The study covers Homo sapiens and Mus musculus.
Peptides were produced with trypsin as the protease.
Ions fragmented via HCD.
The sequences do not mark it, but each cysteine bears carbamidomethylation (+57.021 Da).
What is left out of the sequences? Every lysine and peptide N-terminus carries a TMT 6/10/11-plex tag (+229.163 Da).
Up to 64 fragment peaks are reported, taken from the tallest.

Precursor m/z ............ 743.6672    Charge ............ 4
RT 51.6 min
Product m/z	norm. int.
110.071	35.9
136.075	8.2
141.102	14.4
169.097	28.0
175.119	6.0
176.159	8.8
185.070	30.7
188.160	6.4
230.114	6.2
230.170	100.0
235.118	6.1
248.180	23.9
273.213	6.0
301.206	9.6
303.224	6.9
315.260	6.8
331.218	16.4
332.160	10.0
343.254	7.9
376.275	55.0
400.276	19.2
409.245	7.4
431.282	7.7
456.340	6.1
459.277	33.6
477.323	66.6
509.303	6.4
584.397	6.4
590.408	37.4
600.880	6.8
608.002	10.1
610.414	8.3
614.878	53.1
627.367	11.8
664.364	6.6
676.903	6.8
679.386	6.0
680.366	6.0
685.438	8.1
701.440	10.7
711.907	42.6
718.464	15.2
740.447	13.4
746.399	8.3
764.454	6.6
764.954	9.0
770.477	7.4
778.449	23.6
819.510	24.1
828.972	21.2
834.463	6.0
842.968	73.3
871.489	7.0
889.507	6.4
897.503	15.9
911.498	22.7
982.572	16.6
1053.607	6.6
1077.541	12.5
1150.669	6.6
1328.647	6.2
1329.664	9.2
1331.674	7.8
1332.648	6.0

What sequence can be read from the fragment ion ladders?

The uncharged mass of the precursor at m/z 743.6672 (4+) is 2970.640 Da.

Reading the y ions from the C-terminus, with water plus a proton (19.018) as the start:
y1 376.275: +357.257 = K(+229.16)
y2 477.323: +101.048 = T
y3 590.408: +113.085 = L/I
y4 718.464: +128.056 = Q
y5 819.510: +101.046 = T
y6 982.572: +163.062 = Y
y7 1053.607: +71.035 = A
y8 1150.669: +97.062 = P
From the final y ion to the whole peptide (MH+): 1820.98 = residues left unassigned

Stepping through the b ions from the N-terminus, beginning from a proton (1.007):
b1 331.218: +330.211 = T with the terminal +229.16
b2 459.277: +128.059 = Q
b4 627.367: +168.090 = a mass that would fit A + P
b5 740.447: +113.080 = L/I
b6 871.489: +131.042 = M

Joining the ladders at b 871.489 and y 1150.669: 950.50 = residues left unassigned

Sequence with mass gaps: TQ[168.090]LM[950.50]PAYTQLTK. Read L as L or I.

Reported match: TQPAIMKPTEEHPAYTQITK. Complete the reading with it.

168.090 = PA (calculated 168.090)
950.50 = K[+229.1629]PTEEH (calculated 950.502)
Calculated mass 2970.646 Da; observed 2970.640 Da.

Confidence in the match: very strong, 99%
Fragment assignments:
110.07 → Imm-H
136.08 → Imm-Y
141.10 → int(PA-CO)
169.10 → int(PA)
230.11 → int(TQ)
230.17 → cleaved tag
235.12 → int(HP)
303.22 → a(1)
331.22 → b(1)
332.16 → int(PAY)
376.28 → y(1)
431.28 → a(2)
459.28 → b(2)
477.32 → y(2)
590.41 → y(3)
608.00 → b(12)+++
614.88 → b(7)++
627.37 → b(4)
701.44 → y(4)-NH3
718.46 → y(4)
740.45 → b(5)
770.48 → int(PAIMK)
778.45 → b(10)++
819.51 → y(5)
834.46 → b(11)-NH3++
842.97 → b(11)++
871.49 → b(6)
911.50 → b(12)++
982.57 → y(6)
1053.61 → y(7)
1150.67 → y(8)